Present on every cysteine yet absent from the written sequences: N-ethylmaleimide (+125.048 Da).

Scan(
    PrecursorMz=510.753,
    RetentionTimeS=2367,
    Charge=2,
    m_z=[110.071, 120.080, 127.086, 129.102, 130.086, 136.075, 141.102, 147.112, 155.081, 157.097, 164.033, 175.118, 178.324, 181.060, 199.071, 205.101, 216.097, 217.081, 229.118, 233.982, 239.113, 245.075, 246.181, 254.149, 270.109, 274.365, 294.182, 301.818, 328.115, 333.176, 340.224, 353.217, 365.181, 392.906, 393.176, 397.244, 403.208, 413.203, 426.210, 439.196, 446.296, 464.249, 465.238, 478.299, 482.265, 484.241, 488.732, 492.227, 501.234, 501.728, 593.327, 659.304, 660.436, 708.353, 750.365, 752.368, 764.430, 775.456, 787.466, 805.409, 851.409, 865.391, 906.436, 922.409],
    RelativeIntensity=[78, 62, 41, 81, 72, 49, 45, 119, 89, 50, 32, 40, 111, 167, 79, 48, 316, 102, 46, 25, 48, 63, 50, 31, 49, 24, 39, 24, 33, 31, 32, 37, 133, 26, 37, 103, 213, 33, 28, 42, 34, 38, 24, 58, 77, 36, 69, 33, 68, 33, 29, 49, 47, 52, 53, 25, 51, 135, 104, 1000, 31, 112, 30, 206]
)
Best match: SQPDDLAFK
Confidence: secure, 99%
Mods: none | Precursor neutral mass: 1019.491 Da
Fragment assignments:
mz,ion
120.08,imm F
129.10,y1-H2O+
130.09,y1-NH3+
147.11,y1+
199.07,b2-NH3+
216.10,b2+
294.18,y2+
328.12,internal PDD
403.21,y7++
478.30,y4+
593.33,y5+
659.30,internal PDDLAF
708.35,y6+
805.41,y7+

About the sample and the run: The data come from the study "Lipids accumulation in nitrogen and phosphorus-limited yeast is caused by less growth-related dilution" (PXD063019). Organisms in this study: Yarrowia lipolytica and Rhodotorula toruloides. Sample details: strain: IFO0880; material: cells; method: label-free data-dependent acquisition, Orbitrap Fusion Lumos. Protein cleavage by trypsin. Fragmentation technique: HCD.